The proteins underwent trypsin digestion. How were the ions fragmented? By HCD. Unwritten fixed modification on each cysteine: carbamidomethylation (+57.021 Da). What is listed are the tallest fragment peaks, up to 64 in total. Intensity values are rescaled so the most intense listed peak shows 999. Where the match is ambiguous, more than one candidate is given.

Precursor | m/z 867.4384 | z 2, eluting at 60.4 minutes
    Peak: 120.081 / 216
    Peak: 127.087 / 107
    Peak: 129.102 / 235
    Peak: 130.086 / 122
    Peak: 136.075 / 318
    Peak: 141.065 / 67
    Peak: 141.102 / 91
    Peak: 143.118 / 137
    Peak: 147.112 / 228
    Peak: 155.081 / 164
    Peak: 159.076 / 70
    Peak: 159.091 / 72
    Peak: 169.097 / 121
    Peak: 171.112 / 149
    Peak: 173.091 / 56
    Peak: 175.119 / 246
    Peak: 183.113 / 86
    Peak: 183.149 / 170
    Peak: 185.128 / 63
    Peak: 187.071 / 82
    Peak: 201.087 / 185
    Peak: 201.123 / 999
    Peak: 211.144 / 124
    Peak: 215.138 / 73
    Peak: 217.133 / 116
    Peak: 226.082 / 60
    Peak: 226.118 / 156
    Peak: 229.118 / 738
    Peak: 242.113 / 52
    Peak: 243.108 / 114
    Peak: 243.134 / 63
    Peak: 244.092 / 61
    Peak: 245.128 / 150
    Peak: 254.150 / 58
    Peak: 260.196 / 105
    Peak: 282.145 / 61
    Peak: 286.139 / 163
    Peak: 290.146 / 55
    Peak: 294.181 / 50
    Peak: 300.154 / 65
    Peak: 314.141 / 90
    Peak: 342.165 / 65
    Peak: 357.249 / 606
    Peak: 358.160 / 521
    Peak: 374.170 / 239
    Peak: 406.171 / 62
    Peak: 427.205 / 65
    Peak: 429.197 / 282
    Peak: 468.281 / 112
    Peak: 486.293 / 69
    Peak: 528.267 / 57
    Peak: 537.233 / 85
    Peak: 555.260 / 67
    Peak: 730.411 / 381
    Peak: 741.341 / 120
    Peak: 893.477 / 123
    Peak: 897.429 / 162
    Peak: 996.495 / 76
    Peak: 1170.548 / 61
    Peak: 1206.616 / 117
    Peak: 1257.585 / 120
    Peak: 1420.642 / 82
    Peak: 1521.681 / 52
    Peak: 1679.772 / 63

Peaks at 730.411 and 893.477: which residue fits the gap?
gap=163.066; residue=tyrosine (Y); residue mass=163.063

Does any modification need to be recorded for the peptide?
No.

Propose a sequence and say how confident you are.
DLEAVANQYPFEPLK
Match probability: 99%

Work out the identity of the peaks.
120.081 imm(F) | 129.102 y1-H2O+ | 130.086 y1-NH3+ | 136.075 imm(Y) | 143.118 AV-CO internal | 147.112 y1+ | 171.112 AV internal | 173.091 EA-CO internal | 183.149 PL-CO internal | 201.087 EA internal | 201.123 a2+ | 211.144 PL internal | 215.138 LE-CO internal | 217.133 PF-CO internal | 229.118 b2+ | 243.108 NQ internal | 243.134 LE internal | 245.128 PF internal | 260.196 y2+ | 282.145 EAV-H2O internal | 300.154 EAV internal | 357.249 y3+ | 358.160 b3+ | 374.170 PFE internal | 406.171 NQY internal | 429.197 b4+ | 468.281 y4-H2O+ | 486.293 y4+ | 528.267 b5+ | 537.233 YPFE internal | 730.411 y6+ | 893.477 y7+ | 1206.616 y10+

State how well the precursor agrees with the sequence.
From the calculated m/z, 867.4409, an error of -2.9 ppm follows.

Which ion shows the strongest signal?
m/z 201.123 = a2+; the first 2 residues (DL), charge 1+, minus CO.

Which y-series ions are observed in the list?
y1, y2, y3, y4, y6, y7 and y10.